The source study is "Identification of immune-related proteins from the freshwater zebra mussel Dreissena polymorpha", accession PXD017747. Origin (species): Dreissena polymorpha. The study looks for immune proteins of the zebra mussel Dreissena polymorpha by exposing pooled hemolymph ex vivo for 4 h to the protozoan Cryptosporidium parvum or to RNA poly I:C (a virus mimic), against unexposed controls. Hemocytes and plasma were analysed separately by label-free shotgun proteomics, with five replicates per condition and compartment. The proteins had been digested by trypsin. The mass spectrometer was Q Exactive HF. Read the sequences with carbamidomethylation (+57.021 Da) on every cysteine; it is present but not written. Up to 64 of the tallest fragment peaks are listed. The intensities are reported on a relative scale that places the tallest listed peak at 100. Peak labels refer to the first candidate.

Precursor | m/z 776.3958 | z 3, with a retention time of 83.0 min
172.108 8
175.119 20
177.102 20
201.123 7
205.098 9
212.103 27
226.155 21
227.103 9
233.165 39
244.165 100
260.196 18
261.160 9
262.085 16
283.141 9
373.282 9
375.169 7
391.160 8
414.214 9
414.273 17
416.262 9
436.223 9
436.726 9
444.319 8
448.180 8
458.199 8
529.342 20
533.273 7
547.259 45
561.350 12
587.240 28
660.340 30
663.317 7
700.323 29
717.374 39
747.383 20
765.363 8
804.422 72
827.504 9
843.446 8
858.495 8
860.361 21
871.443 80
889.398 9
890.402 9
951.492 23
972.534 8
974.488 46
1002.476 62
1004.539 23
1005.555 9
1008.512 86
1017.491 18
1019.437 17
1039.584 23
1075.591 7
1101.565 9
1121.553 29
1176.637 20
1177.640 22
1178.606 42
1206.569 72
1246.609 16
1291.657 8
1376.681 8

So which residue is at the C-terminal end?
Lysine, i.e. K.

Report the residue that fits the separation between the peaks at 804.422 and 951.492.
Here the gap is 147.070, a match for phenylalanine (F) with its residue mass of 147.068.

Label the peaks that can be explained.
y2 +PK 244.165, y4 +GL 414.273, y8 804.422, y9 +F 951.492, y10 +G 1008.512, y12 +GL 1178.606, b4 547.259, b5 +I 660.340, b6 +G 717.374, b8 +PG 871.443, b8++ 436.223, b9 +M 1002.476, b11 +FG 1206.569, b13 +LG 1376.681, y2-H2O 226.155, a8 843.446, a9 974.488, internal FG-CO 177.102, internal FG 205.098, internal GPG 212.103, internal FGGE 391.160, b8++ M+1 436.726

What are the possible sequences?
NRFEIGPGMFGLGFGGEFGLPK
Confidence in the match: confident, 99%
Other possibilities: n/a

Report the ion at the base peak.
m/z 244.165: y2, the last 2 residues (PK), charge 1+.